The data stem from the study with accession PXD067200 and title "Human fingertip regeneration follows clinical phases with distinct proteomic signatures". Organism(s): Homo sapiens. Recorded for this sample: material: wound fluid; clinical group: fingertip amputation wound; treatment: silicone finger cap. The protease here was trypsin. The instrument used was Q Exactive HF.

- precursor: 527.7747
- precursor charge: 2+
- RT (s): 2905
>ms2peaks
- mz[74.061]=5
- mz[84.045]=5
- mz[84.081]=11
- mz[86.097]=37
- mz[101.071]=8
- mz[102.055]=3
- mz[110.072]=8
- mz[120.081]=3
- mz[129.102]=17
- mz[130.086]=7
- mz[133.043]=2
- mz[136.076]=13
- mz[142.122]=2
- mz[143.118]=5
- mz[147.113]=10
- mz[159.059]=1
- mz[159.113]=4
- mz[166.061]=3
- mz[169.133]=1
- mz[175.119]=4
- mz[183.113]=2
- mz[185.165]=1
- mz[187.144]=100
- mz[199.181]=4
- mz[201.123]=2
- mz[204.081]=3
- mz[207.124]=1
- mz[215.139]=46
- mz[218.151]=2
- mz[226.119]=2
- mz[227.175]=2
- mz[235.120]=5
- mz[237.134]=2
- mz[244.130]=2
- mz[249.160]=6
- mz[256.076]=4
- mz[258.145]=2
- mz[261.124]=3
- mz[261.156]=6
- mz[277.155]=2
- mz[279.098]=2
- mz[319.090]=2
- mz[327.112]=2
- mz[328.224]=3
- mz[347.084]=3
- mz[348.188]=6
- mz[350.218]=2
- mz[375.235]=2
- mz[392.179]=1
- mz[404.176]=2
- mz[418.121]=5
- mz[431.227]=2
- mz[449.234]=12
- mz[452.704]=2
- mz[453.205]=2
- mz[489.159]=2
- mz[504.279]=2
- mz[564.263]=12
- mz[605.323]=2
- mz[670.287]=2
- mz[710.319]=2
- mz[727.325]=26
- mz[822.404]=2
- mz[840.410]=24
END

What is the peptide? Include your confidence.
TLIYDTSNK (99%)

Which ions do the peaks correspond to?
74.061 (a1), 84.081 (imm(K-NH3)), 86.097 (imm(L/I)), 129.102 (y1-H2O), 130.086 (y1-NH3), 136.076 (imm(Y)), 147.113 (y1), 187.144 (a2), 199.181 (int LI-CO), 215.139 (b2), 227.175 (int LI), 244.130 (y2-NH3), 249.160 (int IY-CO), 261.156 (y2), 277.155 (int IY), 279.098 (int YD), 328.224 (b3), 348.188 (y3), 392.179 (int IYD), 431.227 (y4-H2O), 449.234 (y4), 564.263 (y5), 727.325 (y6), 822.404 (y7-H2O), 840.410 (y7)